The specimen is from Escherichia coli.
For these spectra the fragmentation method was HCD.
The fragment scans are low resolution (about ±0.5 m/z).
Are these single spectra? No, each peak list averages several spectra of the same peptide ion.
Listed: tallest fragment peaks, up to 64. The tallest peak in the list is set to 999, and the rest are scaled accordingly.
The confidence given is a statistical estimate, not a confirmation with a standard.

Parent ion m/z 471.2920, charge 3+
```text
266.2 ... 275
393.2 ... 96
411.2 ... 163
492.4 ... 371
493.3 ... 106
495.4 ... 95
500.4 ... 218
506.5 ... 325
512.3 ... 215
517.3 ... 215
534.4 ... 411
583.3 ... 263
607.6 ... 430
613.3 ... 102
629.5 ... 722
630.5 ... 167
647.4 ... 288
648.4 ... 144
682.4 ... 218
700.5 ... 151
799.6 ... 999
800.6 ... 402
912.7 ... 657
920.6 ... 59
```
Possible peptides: {"TPSDVLAVHLLL[+6.0201]K": "99%"}
Mods: a heavy SILAC label on L12
Theoretical neutral mass: 1410.8542 Da
Matched intensity: 71%
Bonds covered: 8 of 12
Protein: Phosphoenolpyruvate carboxylase (ppc, P00864)
Stretches of unproven order: T1-P2, S3-D4, A7-V8, L12-K13
Peak assignments:
  266.2 y2
  492.4 y4
  493.3 y4 M+1
  500.4 b5
  506.5 y9^2
  517.3 b10^2
  607.6 y11^2
  613.3 b6
  629.5 y5
  630.5 y5 M+1
  799.6 y7
  800.6 y7 M+1
  912.7 y8
  920.6 b9